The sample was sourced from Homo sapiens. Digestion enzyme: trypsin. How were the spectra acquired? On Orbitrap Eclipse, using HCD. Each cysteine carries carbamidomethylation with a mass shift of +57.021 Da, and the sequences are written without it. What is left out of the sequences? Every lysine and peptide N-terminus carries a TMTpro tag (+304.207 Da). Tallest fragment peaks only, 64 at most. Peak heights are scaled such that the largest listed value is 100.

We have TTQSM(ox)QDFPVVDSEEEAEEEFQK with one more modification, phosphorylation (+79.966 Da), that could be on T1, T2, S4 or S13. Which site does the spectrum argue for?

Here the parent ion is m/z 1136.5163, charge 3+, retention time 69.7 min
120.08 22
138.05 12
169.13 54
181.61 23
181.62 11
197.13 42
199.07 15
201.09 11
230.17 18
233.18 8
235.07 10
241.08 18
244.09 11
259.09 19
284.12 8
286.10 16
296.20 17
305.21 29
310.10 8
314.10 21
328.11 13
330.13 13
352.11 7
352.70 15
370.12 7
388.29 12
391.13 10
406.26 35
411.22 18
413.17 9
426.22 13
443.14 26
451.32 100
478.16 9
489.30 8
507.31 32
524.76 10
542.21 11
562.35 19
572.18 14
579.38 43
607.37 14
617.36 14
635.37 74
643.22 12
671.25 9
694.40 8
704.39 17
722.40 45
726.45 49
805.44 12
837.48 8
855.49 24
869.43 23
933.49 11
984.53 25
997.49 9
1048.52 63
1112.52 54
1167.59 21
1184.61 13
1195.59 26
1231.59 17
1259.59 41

The modification lies on S13, hence TTQSM(ox)QDFPVVDS(ph)EEEAEEEFQK. ion(s): b4 at 722.40, b7 at 1112.52 and b8 at 1259.59 | fits: S13 | does not fit: S4. A modification at S13 accounts for b3 at 635.37, b4 at 722.40 and b7 at 1112.52, whereas one at T2 does not. A fit to b3 at 635.37, b4 at 722.40 and b7 at 1112.52 is obtained with S13 and not with T1.

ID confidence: very high
Assignments: 120.08 is immonium F, 169.13 is int(PV-CO), 197.13 is int(PV), 201.09 is int(EA), 235.07 is int(SM(ox)), 241.08 is int(EE-H2O), 244.09 is int(QD), 259.09 is int(EE), 296.20 is int(PVV), 305.21 is cleaved tag, 330.13 is int(EEA), 391.13 is int(M(ox)QD), 406.26 is b1, 411.22 is int(PVVD), 451.32 is y1, 478.16 is int(SM(ox)QD), 489.30 is b2-H2O, 507.31 is b2, 562.35 is y2-NH3, 579.38 is y2, 607.37 is a3, 617.36 is b3-H2O, 635.37 is b3, 694.40 is a4, 704.39 is b4-H2O, 722.40 is b4, 726.45 is y3, 805.44 is b5-CH4SO, 837.48 is y4-H2O, 855.49 is y4, 869.43 is b5, 933.49 is b6-CH4SO, 984.53 is y5, 997.49 is b6, 1048.52 is b7-CH4SO, 1112.52 is b7, 1167.59 is y7-NH3, 1184.61 is y7, 1195.59 is b8-CH4SO, 1231.59 is a8, 1259.59 is b8